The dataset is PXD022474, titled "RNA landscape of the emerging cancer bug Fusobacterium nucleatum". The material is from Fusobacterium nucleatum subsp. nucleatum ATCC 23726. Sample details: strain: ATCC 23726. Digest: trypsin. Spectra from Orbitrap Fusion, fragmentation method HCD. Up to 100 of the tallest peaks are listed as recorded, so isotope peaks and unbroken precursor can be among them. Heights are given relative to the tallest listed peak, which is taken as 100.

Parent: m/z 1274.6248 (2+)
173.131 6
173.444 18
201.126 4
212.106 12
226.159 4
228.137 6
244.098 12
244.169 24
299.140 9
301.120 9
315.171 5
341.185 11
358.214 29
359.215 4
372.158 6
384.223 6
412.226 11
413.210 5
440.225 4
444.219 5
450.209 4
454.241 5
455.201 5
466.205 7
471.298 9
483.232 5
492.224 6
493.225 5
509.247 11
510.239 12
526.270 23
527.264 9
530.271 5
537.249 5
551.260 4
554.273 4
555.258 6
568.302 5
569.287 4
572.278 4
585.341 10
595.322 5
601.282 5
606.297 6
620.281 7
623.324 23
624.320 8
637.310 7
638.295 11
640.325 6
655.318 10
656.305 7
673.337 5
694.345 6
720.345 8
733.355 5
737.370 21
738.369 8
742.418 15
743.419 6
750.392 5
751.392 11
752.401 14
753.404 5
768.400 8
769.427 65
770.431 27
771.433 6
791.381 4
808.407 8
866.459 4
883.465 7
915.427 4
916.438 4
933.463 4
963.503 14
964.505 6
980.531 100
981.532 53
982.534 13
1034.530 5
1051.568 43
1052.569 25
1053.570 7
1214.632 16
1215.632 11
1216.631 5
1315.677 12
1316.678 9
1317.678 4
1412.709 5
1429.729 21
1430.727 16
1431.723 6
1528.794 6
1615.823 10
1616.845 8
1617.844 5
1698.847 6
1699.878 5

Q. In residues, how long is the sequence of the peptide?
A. 24 residues.

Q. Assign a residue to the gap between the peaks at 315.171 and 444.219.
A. Taking the difference yields 129.048, in agreement with glutamate (E), residue mass 129.043.

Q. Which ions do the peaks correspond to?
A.
a2+ 173.131
b2+ 201.126
internal PN 212.106
y2-H2O+ 226.159
internal LN 228.137
internal NE 244.098
y2+ 244.169
internal NPS 299.140
internal NEG 301.120
b3+ 315.171
y3-NH3+ 341.185
y3+ 358.214
y3+ iso1 359.215
internal NEGA 372.158
internal PSNI 412.226
b4+ 444.219
y4+ 471.298
b5-H2O+ 483.232
internal PNPSN 510.239
internal PSNIN 526.270
b6-H2O+ 554.273
b6-NH3+ 555.258
b6+ 572.278
y5+ 585.341
internal PNPSNI 623.324
b7-H2O+ 655.318
b7-NH3+ 656.305
y7-NH3+ 752.401
y7-NH3+ iso1 753.404
b8-H2O+ 768.400
y7+ 769.427
y7+ iso1 770.431
y7+ iso2 771.433
y15++ 808.407
y8-NH3+ 866.459
y8+ 883.465
b9-H2O+ 915.427
b9-H2O+ iso1 916.438
y9-NH3+ 963.503
y9-NH3+ iso1 964.505
y9+ 980.531
y9+ iso1 981.532
y9+ iso2 982.534
y10-NH3+ 1034.530
y10+ 1051.568
y10+ iso1 1052.569
y10+ iso2 1053.570
y11+ 1214.632
y11+ iso1 1215.632
y11+ iso2 1216.631
y12+ 1315.677
y12+ iso1 1316.678
y12+ iso2 1317.678
y13-NH3+ 1412.709
y13+ 1429.729
y13+ iso1 1430.727
y13+ iso2 1431.723
y14+ 1528.794
y15+ 1615.823

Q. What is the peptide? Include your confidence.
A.
#1 SLNEGATLM(ox)SVNTYAPNPSNINPK, probability 0.99

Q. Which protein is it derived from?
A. SH3b domain-containing protein (HMPREF0397_0745, D5RC10), residues 153 to 176.